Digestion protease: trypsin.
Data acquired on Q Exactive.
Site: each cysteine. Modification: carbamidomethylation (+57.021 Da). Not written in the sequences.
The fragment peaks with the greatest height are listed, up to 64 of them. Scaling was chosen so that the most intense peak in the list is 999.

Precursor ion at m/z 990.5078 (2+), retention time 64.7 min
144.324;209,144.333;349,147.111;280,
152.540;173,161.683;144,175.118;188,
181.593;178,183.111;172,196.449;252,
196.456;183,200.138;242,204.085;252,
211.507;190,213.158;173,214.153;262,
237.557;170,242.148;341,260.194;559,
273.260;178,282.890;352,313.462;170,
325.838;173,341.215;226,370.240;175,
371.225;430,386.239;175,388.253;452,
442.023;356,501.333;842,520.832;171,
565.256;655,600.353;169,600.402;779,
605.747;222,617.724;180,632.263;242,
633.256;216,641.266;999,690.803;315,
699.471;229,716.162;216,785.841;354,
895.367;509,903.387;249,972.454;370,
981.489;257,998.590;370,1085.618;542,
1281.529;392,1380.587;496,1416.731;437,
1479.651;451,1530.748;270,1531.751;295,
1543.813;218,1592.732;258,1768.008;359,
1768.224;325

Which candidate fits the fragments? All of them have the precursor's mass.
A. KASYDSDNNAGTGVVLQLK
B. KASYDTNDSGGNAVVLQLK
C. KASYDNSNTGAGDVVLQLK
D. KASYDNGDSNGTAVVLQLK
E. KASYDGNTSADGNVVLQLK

The answer is KASYDTNDSGGNAVVLQLK, option B.

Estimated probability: 99%
Explained peaks: {"147.11": "y1", "260.19": "y2", "388.25": "y3", "501.33": "y4", "600.40": "y5", "699.47": "y6", "998.59": "y10", "1085.62": "y11", "1530.75": "y15", "200.14": "b2", "565.26": "b5", "895.37": "b8", "605.75": "b12^2", "1281.53": "b13", "641.27": "b13^2", "1380.59": "b14", "690.80": "b14^2", "1479.65": "b15", "1592.73": "b16", "370.24": "y3-H2O", "371.23": "y3-NH3", "183.11": "b2-NH3", "632.26": "b13-H2O^2", "981.49": "parent-H2O^2", "213.16": "internal-VL", "214.15": "internal-LQ-CO", "242.15": "internal-LQ", "341.22": "internal-VLQ", "1531.75": "y15 iso1"}